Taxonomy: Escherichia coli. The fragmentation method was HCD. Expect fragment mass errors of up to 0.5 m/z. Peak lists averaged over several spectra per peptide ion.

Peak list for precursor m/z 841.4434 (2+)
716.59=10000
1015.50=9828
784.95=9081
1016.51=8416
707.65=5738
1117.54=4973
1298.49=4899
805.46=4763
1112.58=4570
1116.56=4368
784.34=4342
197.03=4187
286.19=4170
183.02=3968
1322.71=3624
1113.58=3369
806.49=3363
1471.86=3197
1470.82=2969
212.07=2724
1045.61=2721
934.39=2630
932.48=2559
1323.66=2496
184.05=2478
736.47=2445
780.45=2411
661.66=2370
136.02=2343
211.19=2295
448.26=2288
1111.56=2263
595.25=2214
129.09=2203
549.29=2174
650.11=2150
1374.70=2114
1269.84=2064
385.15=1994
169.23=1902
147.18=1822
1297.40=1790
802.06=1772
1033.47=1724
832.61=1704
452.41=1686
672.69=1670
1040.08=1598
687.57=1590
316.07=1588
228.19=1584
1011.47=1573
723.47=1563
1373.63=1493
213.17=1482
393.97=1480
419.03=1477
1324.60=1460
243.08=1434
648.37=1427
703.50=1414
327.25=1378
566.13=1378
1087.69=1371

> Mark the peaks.
y1 147.18 | y4 448.26 | y5 595.25 | y7 805.46 | y9 1015.50 | y10 1116.56 | y13 1373.63 | y13^2+ 687.57 | y14 1470.82 | y15^2+ 784.34 | b2 212.07 | b6 566.13 | b11 1087.69 | y1-18 129.09 | b6-17 549.29 | p-18^2+ 832.61 | y14 13C 1471.86

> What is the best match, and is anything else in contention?
NPPSGITPLPLFEGDK, confident

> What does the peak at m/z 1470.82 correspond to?
The peak at m/z 1470.82 is assigned to y14, which represents the last 14 residues (PSGITPLPLFEGDK), charge 1+.

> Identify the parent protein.
Uncharacterized serine protease YdgD (ydgD, P76176), residues 153 to 168.

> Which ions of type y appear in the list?
y1, y4, y5, y7, y9, y10, y13, y14 and y15.